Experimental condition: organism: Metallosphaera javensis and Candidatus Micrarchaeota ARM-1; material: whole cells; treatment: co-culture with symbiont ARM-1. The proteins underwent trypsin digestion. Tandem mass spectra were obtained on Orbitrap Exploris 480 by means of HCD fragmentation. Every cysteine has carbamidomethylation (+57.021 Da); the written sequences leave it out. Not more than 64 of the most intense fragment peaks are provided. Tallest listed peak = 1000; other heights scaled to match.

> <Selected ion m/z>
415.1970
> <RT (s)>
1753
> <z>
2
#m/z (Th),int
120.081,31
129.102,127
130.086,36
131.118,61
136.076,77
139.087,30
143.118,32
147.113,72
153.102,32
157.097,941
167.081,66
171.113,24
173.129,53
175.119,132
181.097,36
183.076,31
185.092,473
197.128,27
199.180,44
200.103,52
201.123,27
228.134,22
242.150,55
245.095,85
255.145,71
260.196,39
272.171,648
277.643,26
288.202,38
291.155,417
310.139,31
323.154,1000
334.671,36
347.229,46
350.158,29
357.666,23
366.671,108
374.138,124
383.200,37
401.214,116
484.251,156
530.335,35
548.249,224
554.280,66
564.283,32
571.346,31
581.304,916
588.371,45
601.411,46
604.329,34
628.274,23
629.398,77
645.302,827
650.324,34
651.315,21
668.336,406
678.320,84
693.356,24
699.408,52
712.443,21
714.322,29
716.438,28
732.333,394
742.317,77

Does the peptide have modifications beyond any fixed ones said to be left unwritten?
Yes - oxidation on M4.

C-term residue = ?
It is arginine (R).

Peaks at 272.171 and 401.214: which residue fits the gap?
Between the peaks lies a gap of 129.043, matching glutamate (E), for which the residue mass is 129.043.

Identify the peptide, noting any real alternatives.
PSPM(ox)EPR
Match probability: 99%
Next best: none in contention

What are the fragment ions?
a2 at 157.097, b2-H2O at 167.081, y1 at 175.119, b2 at 185.092, internal PM(ox) at 245.095, y2-NH3 at 255.145, y2 at 272.171, y5-CH4SO^2+ at 291.155, y5^2+ at 323.154, y6-CH4SO^2+ at 334.671, y6-H2O^2+ at 357.666, y6^2+ at 366.671, internal PM(ox)E at 374.138, y3-H2O at 383.200, y3 at 401.214, y4-CH4SO at 484.251, y4 at 548.249, y5-CH4SO at 581.304, y5-NH3 at 628.274, y5 at 645.302, y6-CH4SO at 668.336, y6-H2O at 714.322, y6 at 732.333

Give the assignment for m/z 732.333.
The signal at m/z 732.333 corresponds to y6, namely the last 6 residues (SPMEPR), charge 1+.